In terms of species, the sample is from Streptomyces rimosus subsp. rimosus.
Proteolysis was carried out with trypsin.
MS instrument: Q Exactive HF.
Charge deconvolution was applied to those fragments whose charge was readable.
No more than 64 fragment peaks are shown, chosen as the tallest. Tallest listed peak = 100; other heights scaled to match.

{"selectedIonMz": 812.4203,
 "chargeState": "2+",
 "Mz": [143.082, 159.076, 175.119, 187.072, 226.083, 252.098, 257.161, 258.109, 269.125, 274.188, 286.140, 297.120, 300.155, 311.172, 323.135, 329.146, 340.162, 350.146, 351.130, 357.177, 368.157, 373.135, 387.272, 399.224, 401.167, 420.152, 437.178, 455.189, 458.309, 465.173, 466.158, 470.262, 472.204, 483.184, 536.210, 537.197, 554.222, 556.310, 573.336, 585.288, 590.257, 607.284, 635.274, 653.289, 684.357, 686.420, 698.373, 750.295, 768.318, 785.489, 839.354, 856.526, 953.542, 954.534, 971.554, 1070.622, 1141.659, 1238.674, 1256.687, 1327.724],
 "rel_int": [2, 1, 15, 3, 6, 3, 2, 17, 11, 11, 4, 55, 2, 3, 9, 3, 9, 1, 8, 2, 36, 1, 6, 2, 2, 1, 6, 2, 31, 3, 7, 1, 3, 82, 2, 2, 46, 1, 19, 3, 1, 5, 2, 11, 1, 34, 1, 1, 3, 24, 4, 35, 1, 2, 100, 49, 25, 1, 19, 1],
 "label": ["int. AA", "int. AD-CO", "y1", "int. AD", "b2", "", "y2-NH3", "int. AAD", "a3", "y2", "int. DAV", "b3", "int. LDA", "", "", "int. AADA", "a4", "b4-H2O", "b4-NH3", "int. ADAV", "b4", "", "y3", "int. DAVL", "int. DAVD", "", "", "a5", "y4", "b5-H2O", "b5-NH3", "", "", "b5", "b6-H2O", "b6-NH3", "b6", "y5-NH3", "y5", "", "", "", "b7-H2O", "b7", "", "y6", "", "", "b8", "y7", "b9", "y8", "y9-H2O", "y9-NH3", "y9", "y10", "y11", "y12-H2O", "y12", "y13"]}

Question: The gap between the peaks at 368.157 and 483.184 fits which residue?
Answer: The observed gap, 115.027, agrees with the residue mass of aspartate (D), 115.027.

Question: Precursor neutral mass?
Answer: 1622.826 Da. Working: subtract the proton mass 1.00728 from the m/z, then multiply by 2.

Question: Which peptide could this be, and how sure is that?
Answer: (-17.03)-QNAADAVDAVLDAIVR
Posterior probability: 0.99

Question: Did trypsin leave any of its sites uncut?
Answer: The peptide contains none.

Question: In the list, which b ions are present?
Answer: b2, b3, b4, b5, b6, b7, b8 and b9.

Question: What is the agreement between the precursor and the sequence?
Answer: Taking 812.4205 as the calculated m/z, the error equals -0.2 ppm.

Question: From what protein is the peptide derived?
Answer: DNA-binding protein (SRIMR7_11350, A0ABY3YXR5), residues 18 to 33.